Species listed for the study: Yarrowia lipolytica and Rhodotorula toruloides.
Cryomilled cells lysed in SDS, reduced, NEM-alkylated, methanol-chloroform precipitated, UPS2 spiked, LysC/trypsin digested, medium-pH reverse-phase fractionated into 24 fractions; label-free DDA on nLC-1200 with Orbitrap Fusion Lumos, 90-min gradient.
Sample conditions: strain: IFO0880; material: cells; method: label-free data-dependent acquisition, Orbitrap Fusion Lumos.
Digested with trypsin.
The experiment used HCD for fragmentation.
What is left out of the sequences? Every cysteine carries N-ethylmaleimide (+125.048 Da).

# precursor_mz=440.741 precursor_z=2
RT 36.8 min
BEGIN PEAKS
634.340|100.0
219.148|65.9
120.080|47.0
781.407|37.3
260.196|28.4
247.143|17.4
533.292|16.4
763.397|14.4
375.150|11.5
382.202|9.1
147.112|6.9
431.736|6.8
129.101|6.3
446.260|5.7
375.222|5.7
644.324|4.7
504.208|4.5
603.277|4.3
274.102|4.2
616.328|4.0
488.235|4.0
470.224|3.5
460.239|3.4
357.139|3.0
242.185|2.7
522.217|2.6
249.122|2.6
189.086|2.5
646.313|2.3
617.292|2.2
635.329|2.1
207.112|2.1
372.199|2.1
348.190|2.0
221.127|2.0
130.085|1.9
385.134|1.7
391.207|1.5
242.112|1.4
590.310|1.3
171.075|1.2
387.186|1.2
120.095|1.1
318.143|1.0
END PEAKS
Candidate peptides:
* VFTSADLK (0.99)
Theoretical neutral mass: 879.4702 Da
Explained intensity: 90%
Precursor neutral mass: 879.467 Da
Stretches of unproven order: none
Identified fragments: 120.080 = Imm-F, 129.101 = y1-H2O, 130.085 = y1-NH3, 147.112 = y1, 171.075 = int(TS-H2O), 189.086 = int(TS), 219.148 = a2, 221.127 = int(FT-CO), 242.185 = y2-H2O, 247.143 = b2, 249.122 = int(FT), 260.196 = y2, 274.102 = int(SAD), 348.190 = b3, 375.150 = int(TSAD), 375.222 = y3, 382.202 = y7-H2O²⁺, 387.186 = int(SADL), 391.207 = y7²⁺, 431.736 = p-H2O²⁺, 446.260 = y4, 533.292 = y5, 603.277 = b6-H2O, 616.328 = y6-H2O, 634.340 = y6, 763.397 = y7-H2O, 781.407 = y7